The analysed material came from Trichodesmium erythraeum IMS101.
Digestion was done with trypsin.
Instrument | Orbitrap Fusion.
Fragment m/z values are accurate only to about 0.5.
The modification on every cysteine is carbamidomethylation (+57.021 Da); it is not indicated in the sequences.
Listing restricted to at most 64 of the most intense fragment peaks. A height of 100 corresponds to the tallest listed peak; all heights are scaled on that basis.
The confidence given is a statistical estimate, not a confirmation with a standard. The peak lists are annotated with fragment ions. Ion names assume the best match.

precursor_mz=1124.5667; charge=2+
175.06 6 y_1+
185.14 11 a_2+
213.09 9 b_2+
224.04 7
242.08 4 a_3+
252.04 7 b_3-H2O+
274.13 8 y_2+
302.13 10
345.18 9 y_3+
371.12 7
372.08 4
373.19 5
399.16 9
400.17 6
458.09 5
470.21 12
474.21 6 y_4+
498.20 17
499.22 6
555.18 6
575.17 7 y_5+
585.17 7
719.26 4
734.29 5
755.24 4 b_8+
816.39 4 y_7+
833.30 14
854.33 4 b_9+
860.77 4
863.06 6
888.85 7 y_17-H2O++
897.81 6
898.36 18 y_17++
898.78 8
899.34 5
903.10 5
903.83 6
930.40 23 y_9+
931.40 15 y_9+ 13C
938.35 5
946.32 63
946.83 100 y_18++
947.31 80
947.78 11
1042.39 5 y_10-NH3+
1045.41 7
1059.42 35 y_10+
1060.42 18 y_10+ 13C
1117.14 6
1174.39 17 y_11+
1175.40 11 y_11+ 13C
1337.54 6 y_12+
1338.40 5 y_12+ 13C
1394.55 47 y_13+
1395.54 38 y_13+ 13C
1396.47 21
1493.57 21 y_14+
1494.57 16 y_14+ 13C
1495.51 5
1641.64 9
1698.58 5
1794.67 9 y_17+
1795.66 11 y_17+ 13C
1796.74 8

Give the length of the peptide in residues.
Residue count: 22.

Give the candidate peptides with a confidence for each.
LVGSPPGFVGYDEGGQLTEAVR (very high, 99%)